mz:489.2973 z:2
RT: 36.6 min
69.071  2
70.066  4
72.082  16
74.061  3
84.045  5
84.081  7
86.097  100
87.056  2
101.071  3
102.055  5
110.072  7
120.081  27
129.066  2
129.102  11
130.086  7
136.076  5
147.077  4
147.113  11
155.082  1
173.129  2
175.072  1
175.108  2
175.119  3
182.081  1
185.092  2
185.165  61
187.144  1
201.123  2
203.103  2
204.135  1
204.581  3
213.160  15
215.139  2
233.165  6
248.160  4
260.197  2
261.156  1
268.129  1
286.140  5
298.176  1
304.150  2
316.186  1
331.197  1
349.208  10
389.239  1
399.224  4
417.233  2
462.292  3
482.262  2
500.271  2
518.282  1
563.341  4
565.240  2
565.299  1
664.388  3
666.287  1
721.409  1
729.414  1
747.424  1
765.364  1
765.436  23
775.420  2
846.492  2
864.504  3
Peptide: IVTTTITTK [very high]
PTMs: none; Calculated mass: 976.5805 Da; Precursor mass error: -0.4 ppm; Intensity explained: 74%; Neutral mass: 976.580 Da; Residues whose order the peaks leave open: none
Fragment annotation:
- 72.082: Imm-V
- 74.061: Imm-T
- 84.081: Imm-K-NH3
- 86.097: Imm-L/I
- 129.102: y1-H2O
- 130.086: y1-NH3
- 147.113: y1
- 173.129: int(VT-CO)
- 175.108: int(TT-CO)
- 185.092: int(TT-H2O)
- 185.165: a2
- 187.144: int(TI-CO)
- 201.123: int(VT)
- 203.103: int(TT)
- 213.160: b2
- 215.139: int(TI)
- 248.160: y2
- 286.140: int(TTT-H2O)
- 298.176: int(TTI-H2O)
- 304.150: int(TTT)
- 316.186: int(TTI)
- 331.197: y3-H2O
- 349.208: y3
- 417.233: int(TTTI)
- 462.292: y4
- 563.341: y5
- 664.388: y6
- 747.424: y7-H2O
- 765.436: y7
- 846.492: y8-H2O
- 864.504: y8

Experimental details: Digested with trypsin. The measurements were made on Q Exactive.